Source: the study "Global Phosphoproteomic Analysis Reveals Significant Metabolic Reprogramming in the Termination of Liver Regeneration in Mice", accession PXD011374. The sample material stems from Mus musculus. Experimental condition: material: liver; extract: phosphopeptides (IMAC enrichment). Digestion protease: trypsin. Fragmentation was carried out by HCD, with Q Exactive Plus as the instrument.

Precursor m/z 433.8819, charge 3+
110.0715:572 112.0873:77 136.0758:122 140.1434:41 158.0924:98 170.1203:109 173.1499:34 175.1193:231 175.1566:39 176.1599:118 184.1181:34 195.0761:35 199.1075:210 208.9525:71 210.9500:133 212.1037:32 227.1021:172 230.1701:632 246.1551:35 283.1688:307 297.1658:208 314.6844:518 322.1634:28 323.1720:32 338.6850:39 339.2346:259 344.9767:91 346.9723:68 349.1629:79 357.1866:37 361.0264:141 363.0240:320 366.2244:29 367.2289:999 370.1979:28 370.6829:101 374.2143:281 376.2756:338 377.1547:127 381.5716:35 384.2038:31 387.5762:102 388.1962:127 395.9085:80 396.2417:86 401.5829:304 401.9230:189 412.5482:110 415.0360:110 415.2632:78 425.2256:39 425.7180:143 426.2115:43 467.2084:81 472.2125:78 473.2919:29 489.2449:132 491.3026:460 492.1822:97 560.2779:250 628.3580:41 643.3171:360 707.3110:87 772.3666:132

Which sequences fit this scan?
(tmt)-HPEM(ox)ADQAR, 0.99

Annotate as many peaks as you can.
{"110.0715": "H immonium", "112.0873": "R-NH3 immonium", "158.0924": "y1-NH3", "175.1193": "y1", "184.1181": "b1++", "230.1701": "tag ion", "246.1551": "y2", "297.1658": "b3++", "339.2346": "a1", "357.1866": "y3-NH3", "367.2289": "b1", "370.6829": "b4++", "374.2143": "y3", "412.5482": "p-CH4SO+++", "467.2084": "y8++", "472.2125": "y4-NH3", "489.2449": "y4", "560.2779": "y5", "643.3171": "y6-CH4SO", "707.3110": "y6"}